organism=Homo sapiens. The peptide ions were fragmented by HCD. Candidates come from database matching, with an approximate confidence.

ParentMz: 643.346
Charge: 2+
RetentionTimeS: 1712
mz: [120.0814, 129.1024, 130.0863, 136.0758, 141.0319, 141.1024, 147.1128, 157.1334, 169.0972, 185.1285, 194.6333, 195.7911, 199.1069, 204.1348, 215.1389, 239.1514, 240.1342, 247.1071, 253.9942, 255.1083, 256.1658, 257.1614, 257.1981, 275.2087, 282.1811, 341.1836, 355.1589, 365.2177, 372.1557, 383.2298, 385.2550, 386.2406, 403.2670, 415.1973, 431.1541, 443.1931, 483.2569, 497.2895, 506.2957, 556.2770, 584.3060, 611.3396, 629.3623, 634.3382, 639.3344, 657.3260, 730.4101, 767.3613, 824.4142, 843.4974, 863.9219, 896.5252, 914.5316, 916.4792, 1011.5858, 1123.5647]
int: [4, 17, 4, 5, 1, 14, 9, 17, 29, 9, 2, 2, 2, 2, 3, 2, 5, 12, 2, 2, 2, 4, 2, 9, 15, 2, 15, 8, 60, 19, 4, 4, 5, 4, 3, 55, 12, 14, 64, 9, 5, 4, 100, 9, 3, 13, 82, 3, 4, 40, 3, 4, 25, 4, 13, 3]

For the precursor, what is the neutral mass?
Subtract 1.00728 from the m/z and multiply the result by 2: 1284.677 Da.

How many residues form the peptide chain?
It contains 11 residues.

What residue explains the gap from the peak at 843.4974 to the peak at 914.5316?
Subtraction gives 71.0342, which matches the residue mass of alanine (A) (71.0371).

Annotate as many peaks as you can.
[(147.1128, "y1 +K"), (275.2087, "y2 +K"), (403.2670, "y3 +Q"), (629.3623, "y5 +PE"), (730.4101, "y6 +T"), (843.4974, "y7 +L"), (914.5316, "y8 +A"), (1011.5858, "y9 +P"), (506.2957, "y9^2+"), (372.1557, "b3 +[-17.0265]-QYP"), (443.1931, "b4 +A"), (556.2770, "b5 +L"), (657.3260, "b6 +T"), (129.1024, "y1-H2O"), (130.0863, "y1-NH3"), (257.1981, "y2-H2O"), (385.2550, "y3-H2O"), (386.2406, "y3-NH3"), (896.5252, "y8-H2O"), (497.2895, "y9-H2O^2+"), (247.1071, "a2"), (415.1973, "a4"), (634.3382, "precursor-H2O^2+"), (141.1024, "int PA-CO"), (157.1334, "int AL-CO"), (169.0972, "int PA"), (185.1285, "int AL"), (199.1069, "int TP"), (215.1389, "int LT"), (257.1614, "int QK"), (282.1811, "int PAL"), (355.1589, "int PEQ"), (383.2298, "int PALT"), (483.2569, "int PEQK"), (136.0758, "imm Y")]

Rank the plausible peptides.
[-17.0265]-QYPALTPEQKK, almost certain

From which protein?
Fructose-bisphosphate aldolase A (ALDOA, P04075), residues 4 to 14.

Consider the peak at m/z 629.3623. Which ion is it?
Assignment for m/z 629.3623: y5, i.e. the last 5 residues (PEQKK), charge 1+.

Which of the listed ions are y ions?
y1, y2, y3, y5, y6, y7, y8 and y9.